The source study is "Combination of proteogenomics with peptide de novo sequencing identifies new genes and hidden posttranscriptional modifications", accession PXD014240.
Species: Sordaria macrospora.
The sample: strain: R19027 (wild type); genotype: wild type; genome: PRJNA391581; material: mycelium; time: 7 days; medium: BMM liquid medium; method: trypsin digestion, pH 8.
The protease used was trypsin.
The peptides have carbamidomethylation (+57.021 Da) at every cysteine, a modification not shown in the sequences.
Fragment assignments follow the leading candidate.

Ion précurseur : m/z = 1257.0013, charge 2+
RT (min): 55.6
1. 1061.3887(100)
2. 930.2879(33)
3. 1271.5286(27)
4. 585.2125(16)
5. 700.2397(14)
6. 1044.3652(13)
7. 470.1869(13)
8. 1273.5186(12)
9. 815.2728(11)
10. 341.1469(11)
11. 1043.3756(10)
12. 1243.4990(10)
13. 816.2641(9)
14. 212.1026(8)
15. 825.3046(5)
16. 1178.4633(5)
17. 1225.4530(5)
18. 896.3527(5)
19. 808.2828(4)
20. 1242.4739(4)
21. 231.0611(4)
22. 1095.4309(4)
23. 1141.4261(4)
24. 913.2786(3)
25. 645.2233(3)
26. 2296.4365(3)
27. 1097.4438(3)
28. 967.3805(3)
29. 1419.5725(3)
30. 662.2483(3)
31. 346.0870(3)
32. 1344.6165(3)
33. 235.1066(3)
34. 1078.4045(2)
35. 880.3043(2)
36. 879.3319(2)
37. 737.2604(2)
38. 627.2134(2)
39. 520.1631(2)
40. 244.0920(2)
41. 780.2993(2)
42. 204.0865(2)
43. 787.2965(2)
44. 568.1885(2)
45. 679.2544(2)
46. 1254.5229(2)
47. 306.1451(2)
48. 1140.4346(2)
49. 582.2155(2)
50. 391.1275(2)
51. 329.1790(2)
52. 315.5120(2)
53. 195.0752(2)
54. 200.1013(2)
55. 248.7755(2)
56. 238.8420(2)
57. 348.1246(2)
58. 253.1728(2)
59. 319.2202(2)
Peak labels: 1061.3887: y_9; 1271.5286: y_11; 585.2125: internal PNEED; 700.2397: internal PNEEDD; 1044.3652: y_9-17; 470.1869: internal PNEE; 341.1469: internal PNE; 1043.3756: y_9-18; 212.1026: internal PN; 825.3046: b_7; 1225.4530: b_11-17; 896.3527: b_8; 808.2828: b_7-17; 1242.4739: b_11; 231.0611: internal DD; 1095.4309: b_10; 967.3805: b_9; 346.0870: internal DDD; 235.1066: b_2; 1078.4045: b_10-17; 879.3319: b_8-17; 244.0920: internal NE; 306.1451: b_3; 582.2155: b_5; 391.1275: internal EM[+15.9949]N; 200.1013: internal AQ; 348.1246: internal AEM[+15.9949]
Proposed peptide: YAAEM[+15.9949]NEAAQM[+15.9949]PLPNEEDDDDL
Certainty: 90%
Modifications: oxidation on M5 and oxidation on M11
Elemental formula: C102H153N25O45S2
Precursor mass error: -0.5 ppm
Intensity explained: 65%
Bond coverage: 9 of 21
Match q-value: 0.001
Protein's organism: Sordaria macrospora